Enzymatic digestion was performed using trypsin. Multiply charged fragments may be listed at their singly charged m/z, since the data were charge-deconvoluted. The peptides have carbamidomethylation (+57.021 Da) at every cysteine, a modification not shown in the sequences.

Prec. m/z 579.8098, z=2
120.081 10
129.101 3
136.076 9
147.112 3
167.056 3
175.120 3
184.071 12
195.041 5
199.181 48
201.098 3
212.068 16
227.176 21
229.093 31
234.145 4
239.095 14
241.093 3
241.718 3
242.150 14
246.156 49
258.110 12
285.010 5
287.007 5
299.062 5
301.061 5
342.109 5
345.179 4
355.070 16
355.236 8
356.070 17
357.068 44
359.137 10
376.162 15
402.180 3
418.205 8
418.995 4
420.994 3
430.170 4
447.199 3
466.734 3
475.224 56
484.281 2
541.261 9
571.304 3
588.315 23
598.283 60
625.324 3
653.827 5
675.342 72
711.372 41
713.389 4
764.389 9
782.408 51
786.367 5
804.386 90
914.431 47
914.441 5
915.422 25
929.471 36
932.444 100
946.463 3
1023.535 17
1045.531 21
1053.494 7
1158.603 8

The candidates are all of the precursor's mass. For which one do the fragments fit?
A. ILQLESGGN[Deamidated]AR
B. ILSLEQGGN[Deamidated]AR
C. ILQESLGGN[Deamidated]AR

Answer: C

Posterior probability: 0.99
Fragment ions:
175.12 → y1
199.18 → a2
227.18 → b2
242.15 → int LQ
246.16 → y2
258.11 → int QE
355.24 → b3
418.21 → y4
466.73 → y9++
475.22 → y5
484.28 → b4
571.30 → b5
588.32 → y6
675.34 → y7
786.37 → y8-H2O
804.39 → y8
914.43 → y9-H2O
915.42 → y9-NH3
932.44 → y9
1045.53 → y10